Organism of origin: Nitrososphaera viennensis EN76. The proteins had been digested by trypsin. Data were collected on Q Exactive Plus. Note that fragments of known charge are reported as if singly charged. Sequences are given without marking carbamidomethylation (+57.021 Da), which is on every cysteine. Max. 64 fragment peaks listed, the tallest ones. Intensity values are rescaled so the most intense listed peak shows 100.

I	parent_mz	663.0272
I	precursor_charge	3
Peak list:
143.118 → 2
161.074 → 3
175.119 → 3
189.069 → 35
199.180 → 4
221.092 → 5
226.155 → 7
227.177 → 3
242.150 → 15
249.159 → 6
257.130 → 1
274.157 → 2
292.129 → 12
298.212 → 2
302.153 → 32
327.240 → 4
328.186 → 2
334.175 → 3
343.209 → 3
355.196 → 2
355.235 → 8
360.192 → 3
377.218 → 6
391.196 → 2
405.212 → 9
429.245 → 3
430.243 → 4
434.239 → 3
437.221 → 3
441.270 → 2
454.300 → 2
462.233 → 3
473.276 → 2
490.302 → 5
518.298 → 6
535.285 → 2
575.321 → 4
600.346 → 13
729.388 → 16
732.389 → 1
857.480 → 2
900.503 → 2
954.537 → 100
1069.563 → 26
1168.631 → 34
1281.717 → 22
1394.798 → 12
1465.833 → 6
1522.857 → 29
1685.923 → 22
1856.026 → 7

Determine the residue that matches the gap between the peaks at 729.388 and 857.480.
Gap 128.092: lysine (K), residue mass 128.095.

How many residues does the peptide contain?
It contains 19 residues.

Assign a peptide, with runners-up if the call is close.
* MGLYGALIVDPKEGLSPAR, 99%

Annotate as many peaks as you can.
a2 at 161.07; y1 at 175.12; b2 at 189.07; LI-CO internal at 199.18; YG internal at 221.09; PK internal at 226.16; LI internal at 227.18; GAL internal at 242.15; a3 at 274.16; YGA internal at 292.13; ALI internal at 298.21; b3 at 302.15; IVD internal at 328.19; GLY internal at 334.18; y3 at 343.21; PKE internal at 355.20; GALI internal at 355.24; GLYG internal at 391.20; LYGA internal at 405.21; y8^2 at 429.25; y4 at 430.24; LIVD internal at 441.27; y10^2 at 535.29; y6 at 600.35; y7 at 729.39; y8 at 857.48; b9-H2O at 900.50; y9 at 954.54; y10 at 1069.56; y11 at 1168.63; y12 at 1281.72; y13 at 1394.80; y14 at 1465.83; y15 at 1522.86; y16 at 1685.92; y18 at 1856.03

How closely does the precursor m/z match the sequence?
Error in ppm: -0.5 (calculated m/z 663.0276).

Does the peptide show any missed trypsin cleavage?
missed=1; after K12.

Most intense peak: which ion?
The peak at m/z 954.537 comes from y9, that is, the last 9 residues (PKEGLSPAR), charge 1+.